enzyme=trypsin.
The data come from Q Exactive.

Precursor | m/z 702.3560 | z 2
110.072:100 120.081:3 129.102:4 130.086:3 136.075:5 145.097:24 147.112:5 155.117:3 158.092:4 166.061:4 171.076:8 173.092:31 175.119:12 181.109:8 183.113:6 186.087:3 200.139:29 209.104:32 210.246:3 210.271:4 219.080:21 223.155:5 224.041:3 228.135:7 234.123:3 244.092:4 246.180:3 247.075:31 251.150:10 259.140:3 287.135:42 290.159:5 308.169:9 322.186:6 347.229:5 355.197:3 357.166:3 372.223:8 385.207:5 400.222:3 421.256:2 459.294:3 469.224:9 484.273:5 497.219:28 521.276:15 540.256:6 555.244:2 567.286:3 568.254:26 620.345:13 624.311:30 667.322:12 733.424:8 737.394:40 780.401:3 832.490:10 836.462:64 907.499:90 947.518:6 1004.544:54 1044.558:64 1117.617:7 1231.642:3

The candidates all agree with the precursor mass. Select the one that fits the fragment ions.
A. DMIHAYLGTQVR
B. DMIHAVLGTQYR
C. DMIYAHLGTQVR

Best fit: B
The b and y ions that match come to 7 for A, 12 for B and 3 for C.

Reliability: confident, 99%
Assigned peaks:
110.072 Imm-H
136.075 Imm-Y
158.092 y1-NH3+
175.119 y1+
181.109 internal HA-CO
209.104 internal HA
219.080 a2+
223.155 internal IH-CO
247.075 b2+
251.150 internal IH
287.135 internal GTQ
308.169 internal HAV
322.186 internal IHA
400.222 internal LGTQ
421.256 internal IHAV
469.224 a4+
497.219 b4+
540.256 a5+
567.286 y4+
568.254 b5+
624.311 y5+
667.322 b6+
737.394 y6+
780.401 b7+
836.462 y7+
907.499 y8+
1044.558 y9+